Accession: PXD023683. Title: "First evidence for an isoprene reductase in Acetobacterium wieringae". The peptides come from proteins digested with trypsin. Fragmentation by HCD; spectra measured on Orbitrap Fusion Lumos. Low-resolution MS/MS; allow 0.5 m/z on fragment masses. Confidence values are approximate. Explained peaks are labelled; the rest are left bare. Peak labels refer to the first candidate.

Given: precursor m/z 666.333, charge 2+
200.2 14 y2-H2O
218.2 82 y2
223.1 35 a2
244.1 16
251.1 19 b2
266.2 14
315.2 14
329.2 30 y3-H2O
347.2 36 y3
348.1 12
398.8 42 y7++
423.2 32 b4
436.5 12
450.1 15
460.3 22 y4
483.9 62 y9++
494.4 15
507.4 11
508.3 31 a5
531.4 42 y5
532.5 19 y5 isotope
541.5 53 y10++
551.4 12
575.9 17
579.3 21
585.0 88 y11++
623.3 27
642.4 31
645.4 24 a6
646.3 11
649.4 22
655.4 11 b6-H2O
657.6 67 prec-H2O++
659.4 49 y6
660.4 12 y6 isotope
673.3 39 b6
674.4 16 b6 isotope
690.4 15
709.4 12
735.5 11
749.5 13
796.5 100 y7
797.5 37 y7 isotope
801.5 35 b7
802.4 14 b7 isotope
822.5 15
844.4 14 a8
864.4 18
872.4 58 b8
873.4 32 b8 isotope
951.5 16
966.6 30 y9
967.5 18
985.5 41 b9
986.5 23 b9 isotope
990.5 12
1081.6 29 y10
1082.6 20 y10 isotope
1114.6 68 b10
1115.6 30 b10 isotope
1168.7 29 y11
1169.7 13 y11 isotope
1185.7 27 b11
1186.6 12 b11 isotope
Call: YSN(deam)GLHQAIEAK - 98%
Formula: C58H90N16O20 | Explained intensity: 79% | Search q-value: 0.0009 | Measured neutral mass: 1330.651 Da